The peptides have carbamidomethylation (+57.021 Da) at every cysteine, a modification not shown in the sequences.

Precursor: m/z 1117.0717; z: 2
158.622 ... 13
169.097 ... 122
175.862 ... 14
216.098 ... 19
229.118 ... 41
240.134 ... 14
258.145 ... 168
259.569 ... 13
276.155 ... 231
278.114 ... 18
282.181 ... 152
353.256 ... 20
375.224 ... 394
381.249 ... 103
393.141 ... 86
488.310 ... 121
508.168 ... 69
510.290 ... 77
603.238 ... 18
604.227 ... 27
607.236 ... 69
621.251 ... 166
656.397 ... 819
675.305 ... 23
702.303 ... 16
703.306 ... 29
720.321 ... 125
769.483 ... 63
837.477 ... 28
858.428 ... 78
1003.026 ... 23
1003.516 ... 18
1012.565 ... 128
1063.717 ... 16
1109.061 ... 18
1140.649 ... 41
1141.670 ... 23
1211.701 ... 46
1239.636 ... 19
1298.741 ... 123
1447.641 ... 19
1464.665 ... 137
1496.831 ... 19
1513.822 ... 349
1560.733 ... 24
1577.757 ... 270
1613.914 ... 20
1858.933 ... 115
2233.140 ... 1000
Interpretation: LDYNDVSQSAKNELPAIVEK
Estimated confidence: 0.99
Mods: none
Elemental formula: C97H157N25O35
Calculated monoisotopic mass: 2232.1274 Da
Cleavages seen: 12 of 19
Protein match: RNA-binding protein (NVIE_028470, A0A060HUK8)
Residues: 7-26
Neutral mass: 2232.129 Da
Order not fixed by the main ion series: L1-D2, Y3-D5, S7-Q8, N12-E13, P15-A16, E19-K20
Fragment annotation: y2 at 276.155, y3 at 375.224, y4 at 488.310, y6 at 656.397, y7 at 769.483, y9 at 1012.565, y10 at 1140.649, y11 at 1211.701, y12 at 1298.741, y14 at 1513.822, y18(2+) at 1003.026, b2 at 229.118, b5 at 621.251, b6 at 720.321, b13 at 1464.665, b14 at 1577.757, b17 at 1858.933, y2-H2O at 258.145, b5-H2O at 603.238, b5-NH3 at 604.227, b6-H2O at 702.303, b13-NH3 at 1447.641, b14-NH3 at 1560.733, precursor at 2233.140, internal PA at 169.097, internal SQ at 216.098, internal YN at 278.114, internal LPA at 282.181, internal PAIV at 381.249, internal DYN at 393.141, internal DYND at 508.168, internal PAIVE at 510.290

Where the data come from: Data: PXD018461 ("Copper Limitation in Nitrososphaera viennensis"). In terms of species, the sample is from Nitrososphaera viennensis EN76. The proteins were cleaved with trypsin. Analysis was carried out on Q Exactive Plus. Peaks come from MaxQuant's processed lists, in which most multiply charged fragments are given as 1+.